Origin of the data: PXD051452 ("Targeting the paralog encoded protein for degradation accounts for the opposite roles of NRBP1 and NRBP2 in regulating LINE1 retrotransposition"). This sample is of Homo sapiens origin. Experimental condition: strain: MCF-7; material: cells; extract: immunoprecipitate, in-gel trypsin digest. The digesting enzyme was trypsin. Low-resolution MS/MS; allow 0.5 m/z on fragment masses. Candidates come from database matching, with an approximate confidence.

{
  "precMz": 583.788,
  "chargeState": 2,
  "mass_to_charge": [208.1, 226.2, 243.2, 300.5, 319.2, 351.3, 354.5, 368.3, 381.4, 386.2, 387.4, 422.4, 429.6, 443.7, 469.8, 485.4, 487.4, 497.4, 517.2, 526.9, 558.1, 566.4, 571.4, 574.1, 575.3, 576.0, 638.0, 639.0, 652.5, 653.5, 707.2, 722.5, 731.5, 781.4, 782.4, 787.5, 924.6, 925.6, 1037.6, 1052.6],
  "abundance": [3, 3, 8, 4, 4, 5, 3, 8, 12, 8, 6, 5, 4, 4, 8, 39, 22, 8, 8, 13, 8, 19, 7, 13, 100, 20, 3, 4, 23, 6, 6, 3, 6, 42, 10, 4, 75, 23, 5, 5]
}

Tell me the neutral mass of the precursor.
Computed: 1165.561 Da. Method: (m/z − 1.00728) × 2.

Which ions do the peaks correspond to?
924.6 y8+ | 781.4 y7+ | 652.5 y6+ | 925.6 y8+ M+1 | 487.4 a4+ | 526.9 y9++ | 381.4 y3+ | 782.4 y7+ M+1 | 497.4 b4-H2O+ | 386.2 b3+ | 368.3 b3-H2O+ | 243.2 b2+ | 653.5 y6+ M+1 | 1052.6 y9+ | 226.2 b2-NH3+

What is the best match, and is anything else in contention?
NKE[Methyl]EAAEYAK, 0.90

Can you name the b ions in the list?
b2 and b3.

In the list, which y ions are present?
y3, y6, y7, y8 and y9.

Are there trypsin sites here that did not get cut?
Missed after K2; count 1.